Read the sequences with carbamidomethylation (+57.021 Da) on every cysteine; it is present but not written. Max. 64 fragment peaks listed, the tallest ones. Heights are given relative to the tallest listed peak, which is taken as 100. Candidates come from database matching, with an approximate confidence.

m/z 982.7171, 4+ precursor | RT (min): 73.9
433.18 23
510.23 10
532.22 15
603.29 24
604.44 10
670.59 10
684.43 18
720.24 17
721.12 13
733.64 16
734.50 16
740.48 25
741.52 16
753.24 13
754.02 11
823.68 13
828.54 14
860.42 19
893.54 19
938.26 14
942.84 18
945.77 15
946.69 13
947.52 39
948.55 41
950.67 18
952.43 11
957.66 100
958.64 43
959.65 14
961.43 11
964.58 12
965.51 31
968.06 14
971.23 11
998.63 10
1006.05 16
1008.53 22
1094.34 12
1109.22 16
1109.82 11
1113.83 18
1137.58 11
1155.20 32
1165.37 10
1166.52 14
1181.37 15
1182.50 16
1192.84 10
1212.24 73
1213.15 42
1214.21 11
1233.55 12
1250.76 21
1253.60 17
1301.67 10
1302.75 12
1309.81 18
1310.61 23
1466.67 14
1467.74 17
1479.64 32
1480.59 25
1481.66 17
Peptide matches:
- SPPNAGYLVM[+15.9949]VSHGASAEEPPSLDPVQSFSQEAVNSGR (fairly high)
Modified residues: oxidation on M10 | Intensity explained: 36% | Cleavages seen: 10 of 37 | Neutral mass: 3926.839 Da | Residues whose order the peaks leave open: S1-A17, P21-D24, P25-V26, Q27-F29, Q31-E32, N35-R38
Matched peaks:
ion	m/z
y4+	433.18
y5+	532.22
y6+	603.29
y6+ M+1	604.44
b17++	828.54
y8+	860.42
y9+	947.52
b19-H2O++	948.55
b19++	957.66
b20++	1006.05
b24++	1212.24
b26++	1310.61
b15-H2O+	1479.64
b15-H2O+ M+1	1480.59

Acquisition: The specimen is from Mus musculus. The peptides come from proteins digested with trypsin. Precursors were fragmented using CID; instrument: Orbitrap Fusion Lumos. The fragment scans are low resolution (about ±0.5 m/z).